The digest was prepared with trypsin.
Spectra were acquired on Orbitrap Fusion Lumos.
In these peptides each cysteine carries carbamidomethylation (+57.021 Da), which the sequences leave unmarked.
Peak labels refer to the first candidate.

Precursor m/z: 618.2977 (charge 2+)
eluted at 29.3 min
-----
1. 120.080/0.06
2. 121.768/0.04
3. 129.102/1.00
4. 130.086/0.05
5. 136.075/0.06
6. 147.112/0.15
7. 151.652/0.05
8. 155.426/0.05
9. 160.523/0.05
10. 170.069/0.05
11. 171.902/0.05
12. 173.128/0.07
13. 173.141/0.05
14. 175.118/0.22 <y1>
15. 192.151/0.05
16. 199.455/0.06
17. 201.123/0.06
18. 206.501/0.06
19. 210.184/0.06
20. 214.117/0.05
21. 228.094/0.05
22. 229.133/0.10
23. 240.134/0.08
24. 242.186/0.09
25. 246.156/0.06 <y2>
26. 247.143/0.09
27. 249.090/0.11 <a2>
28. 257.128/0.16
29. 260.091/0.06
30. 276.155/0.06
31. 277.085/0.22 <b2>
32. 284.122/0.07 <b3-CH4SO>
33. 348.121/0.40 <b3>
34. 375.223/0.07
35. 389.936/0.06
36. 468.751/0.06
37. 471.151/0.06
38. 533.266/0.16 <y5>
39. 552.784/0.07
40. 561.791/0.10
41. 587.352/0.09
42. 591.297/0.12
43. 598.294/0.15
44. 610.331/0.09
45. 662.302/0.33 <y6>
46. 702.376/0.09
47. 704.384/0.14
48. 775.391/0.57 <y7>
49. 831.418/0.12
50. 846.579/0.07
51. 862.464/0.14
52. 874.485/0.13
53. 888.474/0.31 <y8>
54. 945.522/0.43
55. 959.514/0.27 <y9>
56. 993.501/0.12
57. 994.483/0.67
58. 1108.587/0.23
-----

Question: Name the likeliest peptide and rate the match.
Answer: M[+15.9949]EAILEASEAR (0.99)
Probably mixed in: KYAGIISEVEK/2 at m/z 618.84, with 147.112: y1 | 276.155: y2 | 375.223: y3 | 591.297: y5 | 704.384: y6 | 862.464: b8 | 874.485: y8 | 945.522: y9 | 1108.587: y10